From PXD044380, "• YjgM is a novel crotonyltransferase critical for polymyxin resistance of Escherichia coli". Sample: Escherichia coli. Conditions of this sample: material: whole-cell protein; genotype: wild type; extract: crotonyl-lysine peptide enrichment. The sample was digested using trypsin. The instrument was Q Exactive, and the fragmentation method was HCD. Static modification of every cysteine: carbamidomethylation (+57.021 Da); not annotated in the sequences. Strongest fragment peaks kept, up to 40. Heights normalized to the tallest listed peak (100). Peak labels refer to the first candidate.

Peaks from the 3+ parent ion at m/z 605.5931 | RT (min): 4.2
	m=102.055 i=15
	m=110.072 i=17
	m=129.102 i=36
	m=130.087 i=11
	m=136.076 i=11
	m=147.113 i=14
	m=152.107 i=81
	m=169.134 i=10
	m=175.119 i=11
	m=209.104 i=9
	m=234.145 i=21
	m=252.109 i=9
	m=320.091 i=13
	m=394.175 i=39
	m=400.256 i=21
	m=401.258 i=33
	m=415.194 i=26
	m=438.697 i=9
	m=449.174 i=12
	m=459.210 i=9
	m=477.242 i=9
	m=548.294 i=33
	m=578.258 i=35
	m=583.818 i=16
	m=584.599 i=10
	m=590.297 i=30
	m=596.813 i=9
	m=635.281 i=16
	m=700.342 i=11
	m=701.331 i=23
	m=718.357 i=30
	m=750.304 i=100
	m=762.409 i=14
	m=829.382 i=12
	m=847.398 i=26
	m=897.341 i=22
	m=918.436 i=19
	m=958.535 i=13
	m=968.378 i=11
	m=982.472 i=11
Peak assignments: {"147.113": "y1 +K", "234.145": "y2 +S", "394.175": "y3 +C", "590.297": "y4 +K[Crotonyl]", "718.357": "y5 +Q", "847.398": "y6 +E", "918.436": "y7 +A", "415.194": "b3 +REE", "578.258": "b4 +Y", "635.281": "b5 +G", "750.304": "b6 +D", "897.341": "b7 +M[Oxidation]", "449.174": "b7++", "968.378": "b8 +A", "129.102": "y1-H2O", "130.087": "y1-NH3", "700.342": "y5-H2O", "701.331": "y5-NH3", "829.382": "y6-H2O", "320.091": "int. GDM[Oxidation]", "102.055": "Imm-E", "136.076": "Imm-Y"}
Sequence: REEYGDM[Oxidation]AEQK[Crotonyl]CSK - confident, 99%
Elemental formula: C73H115N21O29S2 | Theoretical neutral mass: 1813.7611 Da | Share of listed intensity explained: 63% | Bonds covered: 11 of 13 | From protein: Serine transporter SdaC (sdaC, P0AAD7) | Neutral mass: 1813.757 Da | Order not fixed by the main ion series: R1-E3